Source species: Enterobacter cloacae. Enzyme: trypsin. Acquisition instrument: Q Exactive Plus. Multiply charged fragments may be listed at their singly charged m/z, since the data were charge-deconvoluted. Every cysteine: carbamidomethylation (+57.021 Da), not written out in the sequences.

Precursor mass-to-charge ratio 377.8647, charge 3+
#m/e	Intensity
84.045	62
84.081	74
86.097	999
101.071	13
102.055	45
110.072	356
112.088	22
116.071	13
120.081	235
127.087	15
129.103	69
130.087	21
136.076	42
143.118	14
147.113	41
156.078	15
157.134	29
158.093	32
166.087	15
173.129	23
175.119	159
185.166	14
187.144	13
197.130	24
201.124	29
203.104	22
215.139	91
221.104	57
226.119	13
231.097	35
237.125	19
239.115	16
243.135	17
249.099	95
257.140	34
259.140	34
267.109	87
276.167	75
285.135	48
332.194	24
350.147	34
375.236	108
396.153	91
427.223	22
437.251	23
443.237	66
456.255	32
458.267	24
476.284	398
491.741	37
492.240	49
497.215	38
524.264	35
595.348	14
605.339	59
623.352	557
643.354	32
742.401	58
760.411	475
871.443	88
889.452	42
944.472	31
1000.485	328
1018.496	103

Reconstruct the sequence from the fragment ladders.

Precursor: m/z 377.8647; charge: 3+; neutral mass: 1130.572 Da.

Start at 19.018 (water plus a proton) and follow the y series from the C-terminus:
y1 175.119: +156.101 = R
y2 276.167: +101.048 = T
y3 375.236: +99.069 = V
y4 476.284: +101.048 = T
y5 623.352: +147.068 = F
y6 760.411: +137.059 = H
y7 889.452: +129.041 = E
y8 1018.496: +129.044 = E
Whole peptide (MH+) minus the last y ion: 113.08 = L/I

For the matched peptide, LEEHFTVTR, the calculated mass is 1130.572 Da. The mass differences alone cannot distinguish L from I.

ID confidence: 0.99
Assigned peaks:
- immonium E-H2O, 84.045
- immonium L/I, 86.097
- immonium E, 102.055
- immonium H, 110.072
- immonium R-NH3, 112.088
- immonium F, 120.081
- y1-NH3, 158.093
- internal TV-CO, 173.129
- y1, 175.119
- internal TV, 201.124
- a2, 215.139
- internal EH-CO, 239.115
- b2, 243.135
- internal EH-H2O, 249.099
- internal HF-CO, 257.140
- y2-NH3, 259.140
- internal EH, 267.109
- y2, 276.167
- internal HF, 285.135
- y3, 375.236
- internal EEH, 396.153
- y4, 476.284
- y5-H2O, 605.339
- y5, 623.352
- y6-H2O, 742.401
- y6, 760.411
- y7-H2O, 871.443
- y7, 889.452
- y8-H2O, 1000.485
- y8, 1018.496